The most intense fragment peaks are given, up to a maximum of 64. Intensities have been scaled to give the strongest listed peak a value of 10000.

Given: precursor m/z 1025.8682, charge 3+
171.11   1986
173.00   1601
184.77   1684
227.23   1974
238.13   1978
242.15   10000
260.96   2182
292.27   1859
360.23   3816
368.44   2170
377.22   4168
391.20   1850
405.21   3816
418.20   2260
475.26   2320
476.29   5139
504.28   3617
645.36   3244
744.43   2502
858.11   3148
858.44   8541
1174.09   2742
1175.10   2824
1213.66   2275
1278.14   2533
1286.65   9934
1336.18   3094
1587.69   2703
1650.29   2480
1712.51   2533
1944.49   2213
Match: GLAYVPQGQQSFGQLTTAENLQVVADGRK (90%)
Modifications: none
Molecular formula: C134H215N39O44
Monoisotopic mass: 3074.5785 Da
Bond coverage: 9 of 28
Organism: Mycolicibacterium smegmatis
Measured neutral mass: 3074.583 Da
Marked peaks: 171.11 = b2+; 242.15 = b3+; 360.23 = y3+; 377.22 = a4+; 405.21 = b4+; 475.26 = y4+; 476.29 = a5+; 504.28 = b5+; 645.36 = y6+; 744.43 = y7+; 1174.09 = y22++; 1278.14 = y24-NH3++; 1286.65 = y24++; 1336.18 = y25++

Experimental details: Species: Mycolicibacterium smegmatis. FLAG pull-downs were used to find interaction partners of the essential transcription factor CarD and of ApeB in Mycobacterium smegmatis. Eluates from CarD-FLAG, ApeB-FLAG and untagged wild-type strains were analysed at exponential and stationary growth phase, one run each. The sample: material: cells; genotype: ApeB-FLAG; treatment: anhydrotetracycline induction; dose: 10 ng/mL anhydrotetracycline; time: stationary phase (24 h); medium: Middlebrook 7H9 with 0.2% glycerol and 0.05% Tween 80; extract: anti-FLAG immunoprecipitation eluate. The digest was prepared with trypsin. Mass spectrometer: Orbitrap Fusion Lumos. Fragmentation method: HCD.